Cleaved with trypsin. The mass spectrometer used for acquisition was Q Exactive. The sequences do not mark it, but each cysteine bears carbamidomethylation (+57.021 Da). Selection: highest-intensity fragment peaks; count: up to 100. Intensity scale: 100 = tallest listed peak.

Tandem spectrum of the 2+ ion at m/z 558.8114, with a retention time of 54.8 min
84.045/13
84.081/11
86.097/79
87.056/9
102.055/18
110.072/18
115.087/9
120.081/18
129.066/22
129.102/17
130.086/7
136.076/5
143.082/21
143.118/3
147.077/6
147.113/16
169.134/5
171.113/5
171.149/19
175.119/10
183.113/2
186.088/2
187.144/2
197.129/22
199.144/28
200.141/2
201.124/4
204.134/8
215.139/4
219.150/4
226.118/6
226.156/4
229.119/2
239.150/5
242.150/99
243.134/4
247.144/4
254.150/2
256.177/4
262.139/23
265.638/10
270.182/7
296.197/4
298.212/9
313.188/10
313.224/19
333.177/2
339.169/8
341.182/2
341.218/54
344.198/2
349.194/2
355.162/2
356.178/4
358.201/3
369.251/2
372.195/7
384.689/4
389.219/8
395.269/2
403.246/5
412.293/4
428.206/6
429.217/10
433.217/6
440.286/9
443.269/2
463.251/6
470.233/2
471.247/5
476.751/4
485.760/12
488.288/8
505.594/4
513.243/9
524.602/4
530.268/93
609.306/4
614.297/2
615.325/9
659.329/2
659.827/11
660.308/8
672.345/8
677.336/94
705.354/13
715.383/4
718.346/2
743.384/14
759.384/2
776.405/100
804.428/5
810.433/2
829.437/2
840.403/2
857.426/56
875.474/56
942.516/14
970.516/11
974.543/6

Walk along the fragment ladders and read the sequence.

A precursor at m/z 558.8114 with charge 2+ means a neutral mass of 1115.608 Da.

y series (read from the C-terminus; start 19.018, water plus a proton):
y1 175.119: +156.101 = R
y(n) 433.217: +258.098 = a mass that would fit E + E
y(n) 530.268: +97.051 = P
y(n) 677.336: +147.068 = F
y(n) 776.405: +99.069 = V
y(n) 875.474: +99.069 = V
y(n) 974.543: +99.069 = V
Difference between MH+ and the last y ion: 142.07 = a mass that would fit A + A

b ladder, read from the N-terminal end, beginning with a proton (1.007):
b2 143.082: +142.075 = a mass that would fit A + A
b3 242.150: +99.068 = V
b4 341.218: +99.068 = V
b5 440.286: +99.068 = V

These singly charged ions give only part of the sequence: (142.075 Da)VVVFP(258.098 Da)R.

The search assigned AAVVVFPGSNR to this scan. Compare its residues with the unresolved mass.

142.075 Da is AA, whose residues add up to 142.074.
258.098 Da is GSN, whose residues add up to 258.096.
Whole peptide: calculated 1115.609 Da, measured 1115.608.

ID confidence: high, 99%
Matched peaks: imm N = 87.056, a2 = 115.087, imm F = 120.081, b2 = 143.082, internal-AV-CO = 143.118, internal-AV = 171.113, internal-VV-CO = 171.149, y1 = 175.119, internal-VV = 199.144, internal-VF-CO = 219.150, b3 = 242.150, internal-VF = 247.144, y5++ = 265.638, internal-AVV = 270.182, internal-VVV = 298.212, a4 = 313.224, y6++ = 339.169, b4 = 341.218, internal-VFP = 344.198, internal-AVVV = 369.251, a5 = 412.293, y4 = 433.217, b5 = 440.286, internal-VVFP = 443.269, y5-NH3 = 513.243, y5 = 530.268, y6-H2O = 659.329, y6-NH3 = 660.308, y6 = 677.336, y7-NH3 = 759.384, y7 = 776.405, y8 = 875.474, y9 = 974.543